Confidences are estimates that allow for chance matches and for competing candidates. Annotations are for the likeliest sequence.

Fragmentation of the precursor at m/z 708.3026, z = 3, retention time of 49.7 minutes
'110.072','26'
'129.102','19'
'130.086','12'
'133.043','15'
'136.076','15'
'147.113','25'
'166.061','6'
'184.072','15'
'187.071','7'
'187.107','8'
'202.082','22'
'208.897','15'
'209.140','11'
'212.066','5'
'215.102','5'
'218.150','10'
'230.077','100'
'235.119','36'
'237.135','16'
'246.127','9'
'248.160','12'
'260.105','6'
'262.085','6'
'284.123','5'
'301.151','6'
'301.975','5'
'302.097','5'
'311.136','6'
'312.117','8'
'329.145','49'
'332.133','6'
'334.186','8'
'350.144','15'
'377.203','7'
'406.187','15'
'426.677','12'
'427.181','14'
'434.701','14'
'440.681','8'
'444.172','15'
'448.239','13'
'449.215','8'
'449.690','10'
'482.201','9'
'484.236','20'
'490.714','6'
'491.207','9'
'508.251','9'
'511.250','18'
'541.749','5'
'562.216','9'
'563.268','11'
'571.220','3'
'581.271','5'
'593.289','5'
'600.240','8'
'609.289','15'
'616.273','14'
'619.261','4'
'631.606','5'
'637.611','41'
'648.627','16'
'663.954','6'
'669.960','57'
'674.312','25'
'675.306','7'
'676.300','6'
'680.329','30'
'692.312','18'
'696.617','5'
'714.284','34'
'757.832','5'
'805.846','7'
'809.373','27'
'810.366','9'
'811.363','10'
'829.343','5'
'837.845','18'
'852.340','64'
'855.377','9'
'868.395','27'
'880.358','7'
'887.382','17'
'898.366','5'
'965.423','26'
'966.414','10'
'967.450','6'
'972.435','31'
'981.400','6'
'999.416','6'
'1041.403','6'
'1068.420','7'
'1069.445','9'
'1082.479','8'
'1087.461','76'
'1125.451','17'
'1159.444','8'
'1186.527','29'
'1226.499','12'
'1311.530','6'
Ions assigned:
m/z 147.113: y1 +K
m/z 511.250: y5
m/z 674.312: y6 +Y
m/z 811.363: y7 +H
m/z 406.187: y7^2
m/z 868.395: y8 +G
m/z 434.701: y8^2
m/z 967.450: y9 +V
m/z 484.236: y9^2
m/z 1082.479: y10 +D
m/z 541.749: y10^2
m/z 757.832: y14^2
m/z 837.845: y15^2 +C[Carbamidomethyl]
m/z 887.382: y16^2 +V
m/z 637.611: y17^3 +H
m/z 669.960: y18^3 +P
m/z 350.144: b3 +DPH
m/z 449.215: b4 +V
m/z 1041.403: b9
m/z 129.102: y1-H2O
m/z 130.086: y1-NH3
m/z 329.145: y6-NH3^2
m/z 805.846: y15-CH4SO^2
m/z 829.343: y15-NH3^2
m/z 855.377: y16-CH4SO^2
m/z 332.133: b3-H2O
m/z 619.261: b11-H2O^2
m/z 898.366: b17-H2O^2
m/z 184.072: internal GGS-H2O
m/z 202.082: internal GGS
m/z 302.097: internal GED
m/z 334.186: internal PHV
m/z 593.289: internal PHVC[Carbamidomethyl]V
m/z 110.072: immonium H
m/z 133.043: immonium C(cam)
m/z 136.076: immonium Y
Best candidate: DPHVC[Carbamidomethyl]VM[Oxidation]GEDVGHYGGSYK
Estimated probability: 99%
Runners-up: -
PTMs: carbamidomethylation on C5 and oxidation on M7
Share of listed intensity explained: 38%
Backbone bonds with an ion: 12 of 18
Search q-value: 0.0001
Order not shown by the fragments: V6-E9, G15-Y18
Looks chimeric with: GEFHENPSTC[Carbamidomethyl]IC[Carbamidomethyl]EDTEAK (3+), giving b2 187.071, y2 218.150, y4 448.239, y5 563.268, b5 600.240, y6 692.312, b6 714.284, y7 852.340, y8 965.423, b9 999.416, y9 1125.451, b10 1159.444, y10 1226.499

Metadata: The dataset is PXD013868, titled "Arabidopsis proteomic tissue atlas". organism=Arabidopsis thaliana. Tissues homogenized, trypsin digested; full proteome fractionated by hydrophilic strong anion exchange (24 fractions), phosphopeptides IMAC-enriched and basic RP fractionated; native SEC (Superose 6, 80 fractions); DDA on Q Exactive HF. Sample details: strain: Columbia-0; genotype: wild type. The protein sample was treated with trypsin for digestion. Instrument = Q Exactive HF; fragmentation = HCD.